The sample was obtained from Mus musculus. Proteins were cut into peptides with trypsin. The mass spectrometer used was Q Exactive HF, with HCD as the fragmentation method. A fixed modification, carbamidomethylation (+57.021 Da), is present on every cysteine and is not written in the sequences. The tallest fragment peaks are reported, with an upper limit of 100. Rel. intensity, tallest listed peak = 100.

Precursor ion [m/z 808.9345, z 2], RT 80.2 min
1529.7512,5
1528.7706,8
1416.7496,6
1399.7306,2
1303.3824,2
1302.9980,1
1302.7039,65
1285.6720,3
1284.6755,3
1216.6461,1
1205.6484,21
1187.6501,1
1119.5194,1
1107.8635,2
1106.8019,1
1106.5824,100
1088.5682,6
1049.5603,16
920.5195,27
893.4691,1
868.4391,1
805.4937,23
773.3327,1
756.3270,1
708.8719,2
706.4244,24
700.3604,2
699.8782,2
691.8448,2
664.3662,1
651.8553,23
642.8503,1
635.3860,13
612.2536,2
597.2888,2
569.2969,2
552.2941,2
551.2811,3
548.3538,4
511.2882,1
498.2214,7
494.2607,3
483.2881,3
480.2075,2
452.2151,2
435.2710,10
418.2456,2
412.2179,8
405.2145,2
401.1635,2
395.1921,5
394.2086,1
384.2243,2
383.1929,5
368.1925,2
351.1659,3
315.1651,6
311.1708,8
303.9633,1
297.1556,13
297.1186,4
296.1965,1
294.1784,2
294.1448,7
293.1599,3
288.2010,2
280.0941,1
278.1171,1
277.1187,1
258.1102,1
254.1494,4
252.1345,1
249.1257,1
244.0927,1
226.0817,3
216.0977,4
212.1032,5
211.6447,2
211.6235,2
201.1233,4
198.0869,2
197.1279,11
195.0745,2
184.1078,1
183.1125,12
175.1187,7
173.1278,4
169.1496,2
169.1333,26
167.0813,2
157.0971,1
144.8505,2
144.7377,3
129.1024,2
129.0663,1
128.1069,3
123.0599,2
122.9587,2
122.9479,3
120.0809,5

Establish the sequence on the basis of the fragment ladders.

For precursor m/z 808.9345 and charge 2+: neutral mass 1615.854 Da.

The y series goes from the C-terminus, and its starting value is water plus a proton (19.018):
y1 175.1187: +156.1009 = R
y2 288.2010: +113.0823 = L/I
y3 435.2710: +147.0700 = F
y4 548.3538: +113.0828 = L/I
y5 635.3860: +87.0322 = S
y6 706.4244: +71.0384 = A
y7 805.4937: +99.0693 = V
y8 920.5195: +115.0258 = D
y9 1049.5603: +129.0408 = E
y10 1106.5824: +57.0221 = G
y11 1205.6484: +99.0660 = V
y12 1302.7039: +97.0555 = P
y13 1416.7496: +114.0457 = N
From: last y ion; to: whole peptide (MH+); difference: 200.11 = possibly L/I + S, or T + V (order not shown)

b series, N-terminal residue first, counted from a proton (1.007):
b2 201.1233: +200.1160 = possibly L/I + S, or T + V (order not shown)
b3 315.1651: +114.0418 = N
b4 412.2179: +97.0528 = P
b5 511.2882: +99.0703 = V

That gives [200.1160 Da]NPVGEDVASLFLR; these steps do not settle the rest. L = Leu or Ile.

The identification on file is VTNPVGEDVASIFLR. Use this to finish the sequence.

VT accounts for the 200.1160 gap (calc. 200.116).
Peptide mass: 1615.857 Da (calculated).

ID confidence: 0.99
Matched peaks: [(120.0809, "F immonium"), (129.1024, "internal VG-CO"), (157.0971, "internal VG"), (169.1333, "internal PV-CO"), (173.1278, "a2"), (175.1187, "y1"), (183.1125, "b2-H2O"), (184.1078, "internal NP-CO"), (197.1279, "internal PV"), (198.0869, "internal TN-H2O"), (201.1233, "b2"), (212.1032, "internal NP"), (216.0977, "internal TN"), (254.1494, "internal PVG"), (288.2010, "y2"), (297.1556, "b3-H2O"), (311.1708, "internal NPV"), (315.1651, "b3"), (368.1925, "internal NPVG"), (383.1929, "internal PVGE"), (384.2243, "a4"), (394.2086, "b4-H2O"), (395.1921, "b4-NH3"), (401.1635, "internal VGED"), (412.2179, "b4"), (418.2456, "y3-NH3"), (435.2710, "y3"), (483.2881, "a5"), (494.2607, "b5-NH3"), (498.2214, "internal PVGED"), (511.2882, "b5"), (548.3538, "y4"), (551.2811, "b6-NH3"), (597.2888, "internal PVGEDV"), (635.3860, "y5"), (642.8503, "y12-H2O++"), (651.8553, "y12++"), (699.8782, "y13-H2O++"), (700.3604, "y13-NH3++"), (706.4244, "y6"), (708.8719, "y13++"), (805.4937, "y7"), (920.5195, "y8"), (1049.5603, "y9"), (1088.5682, "y10-H2O"), (1106.5824, "y10"), (1187.6501, "y11-H2O"), (1205.6484, "y11"), (1285.6720, "y12-NH3"), (1302.7039, "y12"), (1399.7306, "y13-NH3"), (1416.7496, "y13")]